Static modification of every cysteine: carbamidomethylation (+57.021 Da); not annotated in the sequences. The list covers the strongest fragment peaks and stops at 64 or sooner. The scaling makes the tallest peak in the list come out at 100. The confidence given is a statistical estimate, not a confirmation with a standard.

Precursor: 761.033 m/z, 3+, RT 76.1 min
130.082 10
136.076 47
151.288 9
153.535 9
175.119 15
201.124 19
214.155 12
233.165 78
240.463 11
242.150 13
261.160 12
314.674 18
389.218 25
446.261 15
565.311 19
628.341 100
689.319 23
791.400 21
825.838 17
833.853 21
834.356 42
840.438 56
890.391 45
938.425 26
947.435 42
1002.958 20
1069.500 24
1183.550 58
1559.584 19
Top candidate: FLQLLCEGHNNDFQNYLR
Posterior probability: 99%
Mods: only the fixed ones | Calculated monoisotopic mass: 2280.0746 Da | Share of listed intensity explained: 54% | Bond coverage: 10 of 17 | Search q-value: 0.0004 | Organism: Mus musculus | Precursor neutral mass: 2280.077 Da | Residues the ladder does not order: F1-L2, C6-E7, G8-H9, N11-D12, F13-Q14, N15-L17
Peak annotations:
130.082 10 unknown
136.076 47 imm. Y
151.288 9 unknown
153.535 9 unknown
175.119 15 y1
201.124 19 unknown
214.155 12 internal-LQ-CO
233.165 78 a2
240.463 11 unknown
242.150 13 internal-LQ
261.160 12 b2
314.674 18 unknown
389.218 25 b3
446.261 15 unknown
565.311 19 y4
628.341 100 unknown
689.319 23 y11++
791.400 21 unknown
825.838 17 unknown
833.853 21 y13++
834.356 42 unknown
840.438 56 y6
890.391 45 y14++
938.425 26 unknown
947.435 42 unknown
1002.958 20 unknown
1069.500 24 y8
1183.550 58 y9
1559.584 19 unknown

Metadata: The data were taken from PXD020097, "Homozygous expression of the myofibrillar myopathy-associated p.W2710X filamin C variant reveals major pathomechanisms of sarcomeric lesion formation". organism=Mus musculus. Conditions of this sample: material: soleus muscle fiber sarcoplasm, laser-microdissected; extract: tryptic digest. Proteolysis was carried out with trypsin. Acquired on Q Exactive.